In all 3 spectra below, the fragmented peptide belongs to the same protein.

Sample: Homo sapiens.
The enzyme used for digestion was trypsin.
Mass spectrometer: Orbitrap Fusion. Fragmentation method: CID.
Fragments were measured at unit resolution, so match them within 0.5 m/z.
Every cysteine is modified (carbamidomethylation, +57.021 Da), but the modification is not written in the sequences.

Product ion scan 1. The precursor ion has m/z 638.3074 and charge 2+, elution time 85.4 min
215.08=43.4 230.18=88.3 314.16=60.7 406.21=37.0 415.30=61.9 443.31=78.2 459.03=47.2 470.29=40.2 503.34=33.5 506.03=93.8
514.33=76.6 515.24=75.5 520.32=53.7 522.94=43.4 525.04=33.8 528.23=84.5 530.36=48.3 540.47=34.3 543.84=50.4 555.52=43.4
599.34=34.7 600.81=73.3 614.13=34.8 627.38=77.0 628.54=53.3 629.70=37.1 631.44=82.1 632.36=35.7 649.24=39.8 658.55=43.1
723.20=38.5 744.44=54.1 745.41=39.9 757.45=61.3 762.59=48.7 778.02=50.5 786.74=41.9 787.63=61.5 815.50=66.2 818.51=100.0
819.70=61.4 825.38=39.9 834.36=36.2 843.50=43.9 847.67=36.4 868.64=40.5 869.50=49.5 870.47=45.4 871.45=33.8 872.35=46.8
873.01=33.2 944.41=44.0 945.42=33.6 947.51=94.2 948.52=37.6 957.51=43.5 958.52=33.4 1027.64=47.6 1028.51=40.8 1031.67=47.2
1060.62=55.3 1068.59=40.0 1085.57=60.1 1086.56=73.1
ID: VDVEALENSAGAT - 0.99
Marked peaks: 443.31 = b4, 627.38 = b6, 514.33 = b5, 314.16 = b3, 1085.57 = b11, 520.32 = y6, 957.51 = b9, 215.08 = b2, 649.24 = y7, 406.21 = y5, 958.52 = b9 M+1

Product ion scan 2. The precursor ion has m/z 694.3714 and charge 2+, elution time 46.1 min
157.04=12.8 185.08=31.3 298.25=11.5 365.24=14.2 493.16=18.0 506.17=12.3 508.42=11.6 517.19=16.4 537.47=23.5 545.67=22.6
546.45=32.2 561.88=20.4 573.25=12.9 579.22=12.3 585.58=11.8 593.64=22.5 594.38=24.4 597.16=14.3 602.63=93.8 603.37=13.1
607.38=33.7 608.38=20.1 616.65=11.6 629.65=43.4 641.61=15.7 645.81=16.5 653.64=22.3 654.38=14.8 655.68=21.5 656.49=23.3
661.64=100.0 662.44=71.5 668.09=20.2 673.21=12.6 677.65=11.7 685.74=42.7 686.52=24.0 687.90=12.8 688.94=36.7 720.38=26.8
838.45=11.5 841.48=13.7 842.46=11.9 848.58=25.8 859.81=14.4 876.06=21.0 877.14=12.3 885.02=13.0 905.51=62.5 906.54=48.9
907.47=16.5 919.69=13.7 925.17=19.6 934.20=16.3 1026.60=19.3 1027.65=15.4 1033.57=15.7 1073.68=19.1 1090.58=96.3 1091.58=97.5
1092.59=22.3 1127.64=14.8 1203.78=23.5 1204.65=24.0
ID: ALIGQGQLNQAM[Oxidation]K - 0.99
Marked peaks: 1090.58 = y10, 602.63 = y11^2, 905.51 = y8, 685.74 = precursor-18^2, 607.38 = y5, 185.08 = b2, 720.38 = y6, 848.58 = y7, 1203.78 = y11, 493.16 = y4, 1033.57 = y9, 365.24 = y3, 298.25 = b3

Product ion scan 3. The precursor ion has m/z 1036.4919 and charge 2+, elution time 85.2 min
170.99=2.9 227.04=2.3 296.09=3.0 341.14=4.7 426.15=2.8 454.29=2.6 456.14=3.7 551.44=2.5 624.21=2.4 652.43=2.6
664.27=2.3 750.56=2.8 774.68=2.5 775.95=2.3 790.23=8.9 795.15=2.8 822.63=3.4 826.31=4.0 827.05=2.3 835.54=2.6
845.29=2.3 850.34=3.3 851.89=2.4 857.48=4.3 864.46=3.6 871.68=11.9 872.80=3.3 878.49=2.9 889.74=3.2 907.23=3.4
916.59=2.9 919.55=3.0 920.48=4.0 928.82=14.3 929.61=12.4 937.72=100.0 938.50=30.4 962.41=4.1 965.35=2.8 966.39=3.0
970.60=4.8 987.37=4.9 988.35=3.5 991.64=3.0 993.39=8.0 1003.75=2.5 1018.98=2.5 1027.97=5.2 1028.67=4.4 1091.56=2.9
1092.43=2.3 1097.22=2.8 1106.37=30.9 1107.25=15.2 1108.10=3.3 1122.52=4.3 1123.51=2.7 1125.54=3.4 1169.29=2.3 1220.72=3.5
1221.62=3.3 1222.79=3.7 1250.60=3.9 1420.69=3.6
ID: VVPENLGLQEGTHELCYN - 0.99
Marked peaks: 937.72 = y16^2, 993.39 = y8, 1122.52 = y9, 1250.60 = y10, 456.14 = y3, 1420.69 = y12, 1220.72 = b12-17, 822.63 = b8, 1221.62 = b12-17 M+1, 296.09 = y2, 1123.51 = y9 M+1, 835.54 = y6, 652.43 = b6

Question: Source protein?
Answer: Signal recognition particle subunit SRP72 (SRP72, O76094).

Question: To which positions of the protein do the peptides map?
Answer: VVPENLGLQEGTHELCYN (164-181), ALIGQGQLNQAMK (185-197), VDVEALENSAGAT (516-528).

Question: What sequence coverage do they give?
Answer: 44 out of 671 residues (7%).